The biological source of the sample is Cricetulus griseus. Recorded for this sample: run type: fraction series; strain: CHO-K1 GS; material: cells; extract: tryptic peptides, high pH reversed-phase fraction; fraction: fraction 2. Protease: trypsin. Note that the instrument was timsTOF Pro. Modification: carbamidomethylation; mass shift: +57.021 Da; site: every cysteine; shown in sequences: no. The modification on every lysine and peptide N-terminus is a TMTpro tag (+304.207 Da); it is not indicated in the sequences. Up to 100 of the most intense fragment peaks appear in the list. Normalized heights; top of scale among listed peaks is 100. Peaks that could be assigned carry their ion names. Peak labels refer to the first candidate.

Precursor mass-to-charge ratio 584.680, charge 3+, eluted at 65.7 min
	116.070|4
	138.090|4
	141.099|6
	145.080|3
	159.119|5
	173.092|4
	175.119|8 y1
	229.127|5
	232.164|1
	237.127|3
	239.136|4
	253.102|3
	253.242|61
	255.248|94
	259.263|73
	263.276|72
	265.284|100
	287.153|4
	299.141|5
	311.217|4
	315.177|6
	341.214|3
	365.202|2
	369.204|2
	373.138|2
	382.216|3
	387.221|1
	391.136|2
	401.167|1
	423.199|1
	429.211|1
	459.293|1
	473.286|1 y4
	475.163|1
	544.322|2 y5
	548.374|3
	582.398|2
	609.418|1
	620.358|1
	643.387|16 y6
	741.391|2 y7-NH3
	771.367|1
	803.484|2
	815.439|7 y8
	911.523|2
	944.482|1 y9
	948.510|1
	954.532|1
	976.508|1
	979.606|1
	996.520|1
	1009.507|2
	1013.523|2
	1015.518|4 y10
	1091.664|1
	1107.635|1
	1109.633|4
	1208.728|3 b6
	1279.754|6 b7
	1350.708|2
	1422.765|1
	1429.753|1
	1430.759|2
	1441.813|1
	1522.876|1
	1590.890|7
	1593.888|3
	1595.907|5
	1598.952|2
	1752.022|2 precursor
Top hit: KAEGDVAALNR 0.90
Molecular formula: C63[13C]14H132N18[15N]4O23; Monoisotopic mass: 1751.0187 Da; Bonds covered: 7 of 10; Protein: Tropomyosin 4 (Tpm4, A0A8C2QIX5); Protein positions: 44-54; Organism: Cricetulus griseus; Specificity: one end was not made by the enzyme; Residues whose order the peaks leave open: G4-D5, A8-N10